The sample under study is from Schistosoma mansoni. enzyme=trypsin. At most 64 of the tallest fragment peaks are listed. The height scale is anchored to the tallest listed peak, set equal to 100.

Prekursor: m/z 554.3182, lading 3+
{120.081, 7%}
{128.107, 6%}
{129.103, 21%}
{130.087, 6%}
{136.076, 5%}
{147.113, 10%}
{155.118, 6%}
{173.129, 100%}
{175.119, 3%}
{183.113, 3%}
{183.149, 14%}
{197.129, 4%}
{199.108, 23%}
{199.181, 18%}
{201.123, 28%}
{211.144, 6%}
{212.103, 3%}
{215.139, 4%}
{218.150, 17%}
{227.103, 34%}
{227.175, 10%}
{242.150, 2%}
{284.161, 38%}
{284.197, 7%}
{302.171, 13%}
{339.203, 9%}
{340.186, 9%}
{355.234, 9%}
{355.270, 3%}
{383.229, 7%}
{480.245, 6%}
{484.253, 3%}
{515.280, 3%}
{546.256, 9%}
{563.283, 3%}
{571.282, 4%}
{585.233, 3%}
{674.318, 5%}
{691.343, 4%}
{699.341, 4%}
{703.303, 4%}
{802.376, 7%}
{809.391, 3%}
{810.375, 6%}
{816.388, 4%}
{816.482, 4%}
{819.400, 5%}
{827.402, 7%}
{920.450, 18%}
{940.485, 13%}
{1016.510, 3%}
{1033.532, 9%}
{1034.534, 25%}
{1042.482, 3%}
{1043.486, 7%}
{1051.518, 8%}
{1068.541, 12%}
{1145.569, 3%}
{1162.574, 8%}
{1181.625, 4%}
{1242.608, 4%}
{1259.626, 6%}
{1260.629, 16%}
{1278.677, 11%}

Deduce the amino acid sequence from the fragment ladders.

The precursor ion (m/z 554.3182, charge 3+) has a neutral mass of 1659.933 Da.

y ladder from the C-terminus, baseline water + proton = 19.018:
y1 147.113: +128.095 = K
y? 484.253: +337.140 = unidentified residues
y? 571.282: +87.029 = S
y? 699.341: +128.059 = Q
y? 827.402: +128.061 = Q
y? 940.485: +113.083 = L/I
y? 1068.541: +128.056 = Q
y? 1181.625: +113.084 = L/I
y? 1278.677: +97.052 = P
Last y ion to whole peptide (MH+): 382.26 = unidentified residues

Series: b; read from: N-terminus; start: a proton (1.007):
b2 227.175: +226.168 = a gap consistent with L/I + L/I
b3 284.197: +57.022 = G

Across the two ladders, b 284.197 to the complement of y 1278.677: 99.07 = V

So far the sequence reads [226.168 Da]GVPLQLQQS[337.140 Da]K, with masses in place of the unread parts. Read L as L or I.

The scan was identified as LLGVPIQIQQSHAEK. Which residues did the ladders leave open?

LL weighs 226.168, for the gap of 226.168.
HAE weighs 337.139, for the gap of 337.140.
Its calculated mass is 1659.931 Da, and the precursor gives 1659.933.

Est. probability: 98%
Annotated peaks: 129.103 y1-H2O | 130.087 y1-NH3 | 147.113 y1 | 199.181 a2 | 227.175 b2 | 284.197 b3 | 484.253 y4 | 571.282 y5 | 699.341 y6 | 809.391 y7-H2O | 810.375 y7-NH3 | 827.402 y7 | 940.485 y8 | 1051.518 y9-NH3 | 1068.541 y9 | 1181.625 y10 | 1278.677 y11